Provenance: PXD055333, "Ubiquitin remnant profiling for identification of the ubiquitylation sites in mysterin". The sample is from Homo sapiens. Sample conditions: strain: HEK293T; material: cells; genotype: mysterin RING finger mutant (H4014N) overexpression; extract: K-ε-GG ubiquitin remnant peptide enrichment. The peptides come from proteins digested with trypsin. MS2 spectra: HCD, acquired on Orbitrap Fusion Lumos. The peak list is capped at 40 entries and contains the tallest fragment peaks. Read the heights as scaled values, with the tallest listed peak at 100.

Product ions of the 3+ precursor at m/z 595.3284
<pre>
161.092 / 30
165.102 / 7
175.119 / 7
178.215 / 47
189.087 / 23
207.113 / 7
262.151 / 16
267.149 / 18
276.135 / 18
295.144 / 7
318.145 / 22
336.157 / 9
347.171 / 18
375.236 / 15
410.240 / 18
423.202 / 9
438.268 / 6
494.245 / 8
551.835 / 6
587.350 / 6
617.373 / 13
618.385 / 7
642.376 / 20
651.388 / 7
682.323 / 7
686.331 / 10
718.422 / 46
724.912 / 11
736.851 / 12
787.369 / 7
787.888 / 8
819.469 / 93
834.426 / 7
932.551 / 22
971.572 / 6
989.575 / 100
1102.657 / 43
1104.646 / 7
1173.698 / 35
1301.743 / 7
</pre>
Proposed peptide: TSFFQALGITTK(gg)ISR (99%)
Modified residues: a diglycine remnant of ubiquitin on K12
Formula: C80H130N22O24
Monoisotopic mass: 1782.9628 Da
Error: +0.3 ppm
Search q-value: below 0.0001
Precursor neutral mass: 1782.963 Da
Assignments:
a2 161.092
y1 175.119
b2 189.087
y2 262.151
internal-FF-28 267.149
internal-FQ 276.135
internal-FF 295.144
b3-18 318.145
b3 336.157
internal-FQA 347.171
y3 375.236
y6^2 410.240
internal-FFQ 423.202
y9^2 551.835
y10^2 587.350
y4 617.373
y11-18^2 642.376
y11^2 651.388
b6 682.323
y5 718.422
y12^2 724.912
y6 819.469
b8-18 834.426
y7 932.551
y8-18 971.572
y8 989.575
y9 1102.657
y10 1173.698
y11 1301.743